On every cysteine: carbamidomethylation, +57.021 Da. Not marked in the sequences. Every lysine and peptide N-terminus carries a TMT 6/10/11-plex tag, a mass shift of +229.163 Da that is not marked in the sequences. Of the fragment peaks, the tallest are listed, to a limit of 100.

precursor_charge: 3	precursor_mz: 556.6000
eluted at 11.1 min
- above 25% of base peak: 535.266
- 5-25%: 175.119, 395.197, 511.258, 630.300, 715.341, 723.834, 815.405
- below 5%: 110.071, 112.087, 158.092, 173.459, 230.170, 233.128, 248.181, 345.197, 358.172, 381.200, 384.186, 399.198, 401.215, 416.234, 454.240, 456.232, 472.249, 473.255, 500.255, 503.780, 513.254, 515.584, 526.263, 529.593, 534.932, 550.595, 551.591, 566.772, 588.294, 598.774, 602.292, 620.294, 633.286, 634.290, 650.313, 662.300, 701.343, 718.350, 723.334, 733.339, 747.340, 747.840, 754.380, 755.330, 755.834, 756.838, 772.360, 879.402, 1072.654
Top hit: DAGCRPYM[Oxidation]APER
Confidence: very high, 99%
PTMs: oxidation on M8; Chemical formula: C66[13C]4H111N20[15N]O22S2; Precursor mass error: +1.4 ppm; Cleavages seen: 8 of 11; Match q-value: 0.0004; Protein: Dual specificity mitogen-activated protein kinase kinase 4 (MAP2K4, P45985); Position in protein: 263-274; Precursor neutral mass: 1666.778 Da; Order taken from the database: P6-M8, P10-E11
Interpreted peaks: 535.266 = precursor-CH4SO+++, 175.119 = y1, 815.405 = y7-CH4SO, 395.197 = b5++, 630.300 = y11-CH4SO++, 772.360 = b5-NH3, 230.170 = cleaved tag, 345.197 = b1, 747.840 = b11++ iso1, 473.255 = b3, 879.402 = y7, 747.340 = b11++, 662.300 = y11++, 634.290 = b9++, 598.774 = b8++, 472.249 = y4, 401.215 = y3, 550.595 = precursor-H2O+++, 384.186 = y3-NH3, 454.240 = y4-H2O, 633.286 = b4, 112.087 = R-NH3 immonium, 416.234 = b2, 718.350 = y6-CH4SO, 158.092 = y1-NH3

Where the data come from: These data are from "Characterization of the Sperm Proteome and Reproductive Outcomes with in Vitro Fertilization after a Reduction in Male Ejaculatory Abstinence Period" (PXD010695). Species of origin: Homo sapiens. Experimental condition: material: sperm from semen; clinical group: normal. Enzymatic digestion was performed using trypsin. The peptide ions were fragmented by HCD; the mass spectrometer was Orbitrap Fusion.